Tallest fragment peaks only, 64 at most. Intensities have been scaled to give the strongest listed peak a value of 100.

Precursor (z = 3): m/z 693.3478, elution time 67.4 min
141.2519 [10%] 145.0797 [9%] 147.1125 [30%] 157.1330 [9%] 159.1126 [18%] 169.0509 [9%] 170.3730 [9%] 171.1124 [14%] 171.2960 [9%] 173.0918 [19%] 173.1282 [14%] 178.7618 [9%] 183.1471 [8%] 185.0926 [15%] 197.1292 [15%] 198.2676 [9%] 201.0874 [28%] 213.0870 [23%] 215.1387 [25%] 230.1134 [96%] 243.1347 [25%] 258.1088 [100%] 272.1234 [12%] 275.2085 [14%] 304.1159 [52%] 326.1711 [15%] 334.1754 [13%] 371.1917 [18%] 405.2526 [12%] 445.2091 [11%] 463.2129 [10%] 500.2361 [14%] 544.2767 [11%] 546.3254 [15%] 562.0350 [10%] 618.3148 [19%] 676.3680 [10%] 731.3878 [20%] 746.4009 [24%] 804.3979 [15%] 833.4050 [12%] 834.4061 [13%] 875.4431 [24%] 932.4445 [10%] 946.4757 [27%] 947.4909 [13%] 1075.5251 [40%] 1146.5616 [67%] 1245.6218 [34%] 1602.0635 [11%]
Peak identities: y(1) = 147.1125, y(2) = 275.2085, y(5) = 546.3254, y(7) = 746.4009, y(8) = 875.4431, y(9) = 946.4757, y(10) = 1075.5251, y(11) = 1146.5616, y(12) = 1245.6218, b(2) = 258.1088, b(3) = 371.1917, b(4) = 500.2361, b(7) = 833.4050, a(2) = 230.1134, int GL = 171.1124, int AE-CO = 173.0918, int AE = 201.0874, int EL-CO = 215.1387, int EL = 243.1347, int AEA = 272.1234, int YGL = 334.1754, b(7) M+1 = 834.4061
Top hit: (+57.02)-AELEYGLVAEAEAEAAEKK, more likely than not, 70%

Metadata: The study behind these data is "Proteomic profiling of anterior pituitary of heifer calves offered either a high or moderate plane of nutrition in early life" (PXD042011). The sample material stems from Bos taurus. The study asks how an enhanced plane of nutrition in early life affects the anterior pituitary proteome of heifer calves. Calves were fed a high or moderate plane of nutrition from 3 to 21 weeks of age. Anterior pituitary tissue was then harvested for label-free proteomics. The sample: material: anterior pituitary; time: 21 weeks of age. Enzyme used for proteolysis: trypsin. Fragmentation by HCD; spectra measured on Q Exactive HF.